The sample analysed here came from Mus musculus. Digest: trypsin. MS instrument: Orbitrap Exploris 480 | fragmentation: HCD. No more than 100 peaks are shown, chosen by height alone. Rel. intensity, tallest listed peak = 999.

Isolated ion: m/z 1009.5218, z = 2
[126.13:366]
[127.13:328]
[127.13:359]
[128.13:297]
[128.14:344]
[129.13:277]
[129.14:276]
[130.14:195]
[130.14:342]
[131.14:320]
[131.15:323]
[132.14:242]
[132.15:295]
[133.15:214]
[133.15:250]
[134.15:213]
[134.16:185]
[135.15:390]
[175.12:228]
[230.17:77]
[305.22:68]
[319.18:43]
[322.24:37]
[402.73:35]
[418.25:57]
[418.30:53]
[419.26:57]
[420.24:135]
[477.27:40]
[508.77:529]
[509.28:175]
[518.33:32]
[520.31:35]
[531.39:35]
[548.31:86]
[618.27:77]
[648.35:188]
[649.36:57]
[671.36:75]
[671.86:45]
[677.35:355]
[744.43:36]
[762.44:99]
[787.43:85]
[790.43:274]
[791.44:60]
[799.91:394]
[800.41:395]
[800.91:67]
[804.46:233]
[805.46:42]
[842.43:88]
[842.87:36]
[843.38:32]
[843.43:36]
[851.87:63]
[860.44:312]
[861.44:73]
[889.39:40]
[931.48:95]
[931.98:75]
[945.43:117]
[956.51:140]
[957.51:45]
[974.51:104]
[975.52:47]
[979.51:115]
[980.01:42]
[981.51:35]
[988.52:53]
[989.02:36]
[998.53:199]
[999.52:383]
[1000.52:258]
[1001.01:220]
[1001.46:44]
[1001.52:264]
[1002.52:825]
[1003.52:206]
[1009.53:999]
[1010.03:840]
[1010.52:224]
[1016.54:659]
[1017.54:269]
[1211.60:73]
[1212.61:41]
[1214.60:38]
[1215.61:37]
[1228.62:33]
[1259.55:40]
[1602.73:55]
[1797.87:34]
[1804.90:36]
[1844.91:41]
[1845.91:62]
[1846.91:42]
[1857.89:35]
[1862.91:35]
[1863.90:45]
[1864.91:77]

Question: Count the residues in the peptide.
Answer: Its length is 16 residues.

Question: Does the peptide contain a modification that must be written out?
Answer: Yes. What should be reported: a TMTpro tag on the N-terminus.

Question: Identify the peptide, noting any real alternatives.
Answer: [TMTpro]-DGAELPDPDRMVVSGR (good)

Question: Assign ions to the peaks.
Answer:
ion	m/z
reporter	126.13
reporter	127.13
reporter	127.13
reporter	128.13
reporter	128.14
reporter	129.13
reporter	129.14
reporter	130.14
reporter	130.14
reporter	131.14
reporter	131.15
reporter	132.14
reporter	132.15
reporter	133.15
reporter	133.15
reporter	134.15
reporter	134.16
reporter	135.15
y1	175.12
intact tag	305.22
y3	319.18
y4	418.25
b1	420.24
b2	477.27
y9 2+	508.77
y9 2+ isotope	509.28
a3	520.31
b3	548.31
y6	648.35
a4	649.36
y12 2+	671.36
y12 2+ isotope	671.86
b4	677.35
a5	762.44
y7-NH3	787.43
b5	790.43
b5 isotope	791.44
y15 2+	799.91
y15 2+ isotope	800.41
y15 2+ 2nd isotope	800.91
y7	804.46
y7 isotope	805.46
a7	974.51
a7 isotope	975.52
y9-H2O	998.53
y9-NH3	999.52
y9-NH3 isotope	1000.52
y9-NH3 2nd isotope	1001.52
b7	1002.52
b7 isotope	1003.52
precursor 2+	1009.53
precursor 2+ isotope	1010.03
y9	1016.54
y9 isotope	1017.54
y11-NH3	1211.60
y11-NH3 isotope	1212.61
b9	1214.60
b9 isotope	1215.61
y11	1228.62

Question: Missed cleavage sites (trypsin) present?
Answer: 1, after R10.

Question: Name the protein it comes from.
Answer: Cell adhesion molecule 2 (Cadm2, Q8BLQ9), residues 264 to 279.

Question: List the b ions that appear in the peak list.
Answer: b1, b2, b3, b4, b5, b7 and b9.

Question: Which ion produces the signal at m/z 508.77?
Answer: m/z 508.77 is labelled y9 2+, which refers to the last 9 residues (PDRMVVSGR), charge 2+.